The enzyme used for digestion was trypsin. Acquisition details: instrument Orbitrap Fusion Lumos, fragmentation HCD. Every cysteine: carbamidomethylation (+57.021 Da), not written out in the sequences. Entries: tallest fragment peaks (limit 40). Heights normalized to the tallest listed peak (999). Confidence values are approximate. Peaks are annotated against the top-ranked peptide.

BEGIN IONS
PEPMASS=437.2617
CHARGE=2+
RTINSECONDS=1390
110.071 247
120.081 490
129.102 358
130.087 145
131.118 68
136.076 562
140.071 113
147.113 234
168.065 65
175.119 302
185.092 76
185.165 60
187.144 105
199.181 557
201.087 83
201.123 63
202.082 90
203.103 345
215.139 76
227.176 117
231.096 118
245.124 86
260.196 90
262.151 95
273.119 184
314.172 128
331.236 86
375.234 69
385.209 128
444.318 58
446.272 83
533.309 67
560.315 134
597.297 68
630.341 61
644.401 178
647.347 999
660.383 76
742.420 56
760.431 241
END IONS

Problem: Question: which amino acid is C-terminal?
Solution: Residue: arginine (R).

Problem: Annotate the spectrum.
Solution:
175.119,y1
262.151,y2
375.234,y3
446.272,y4
560.315,y5
647.347,y6
760.431,y7
227.176,b2
245.124,y2-NH3
742.420,y7-H2O
199.181,a2
273.119,internal SNA

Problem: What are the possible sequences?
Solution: LLSNAISR
Estimated probability: 0.99

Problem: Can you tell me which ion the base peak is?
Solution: You are looking at y6 at m/z 647.347, which corresponds to the last 6 residues (SNAISR), charge 1+.

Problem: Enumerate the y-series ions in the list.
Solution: y1, y2, y3, y4, y5, y6 and y7.

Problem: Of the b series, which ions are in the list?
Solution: b2.